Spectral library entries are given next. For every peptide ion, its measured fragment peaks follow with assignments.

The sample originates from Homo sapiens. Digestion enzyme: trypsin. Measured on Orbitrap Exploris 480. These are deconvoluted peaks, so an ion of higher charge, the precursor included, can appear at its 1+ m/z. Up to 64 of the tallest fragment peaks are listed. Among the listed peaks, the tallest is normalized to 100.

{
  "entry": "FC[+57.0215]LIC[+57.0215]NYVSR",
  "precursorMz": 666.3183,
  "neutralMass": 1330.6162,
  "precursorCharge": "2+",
  "peaks": [[143.119,7],[147.114,19],[159.114,74],[165.103,35],[169.135,19],[171.114,6],[173.130,7],[175.120,12,"y1"],[178.054,13],[185.166,21],[187.109,38],[197.129,8],[199.181,7],[201.125,7],[213.161,12],[246.129,7],[260.197,17],[262.153,8,"y2"],[268.168,11],[274.124,7],[280.113,9,"a2"],[286.178,20],[291.082,7],[308.108,47,"b2"],[330.183,16],[378.238,10],[421.192,24,"b3"],[496.277,8],[519.268,8],[559.353,21],[620.311,13],[638.321,11],[658.427,9],[675.375,7],[680.364,9],[721.838,13],[755.475,35],[757.495,7],[798.360,79,"y6"],[835.404,9],[841.430,9],[862.446,7],[893.448,8],[897.486,7],[911.446,77,"y7"],[1015.528,7],[1024.531,100,"y8"],[1052.537,7],[1118.568,8],[1184.566,19,"y9"],[1312.695,12],[1330.708,70],[1371.624,9],[1382.719,9],[1440.712,10],[1555.761,19],[1736.864,9],[1845.935,7],[1932.974,15],[1935.966,9],[2065.010,17],[2177.121,9],[2179.093,11],[2277.172,7]]
}
Probability: 0.99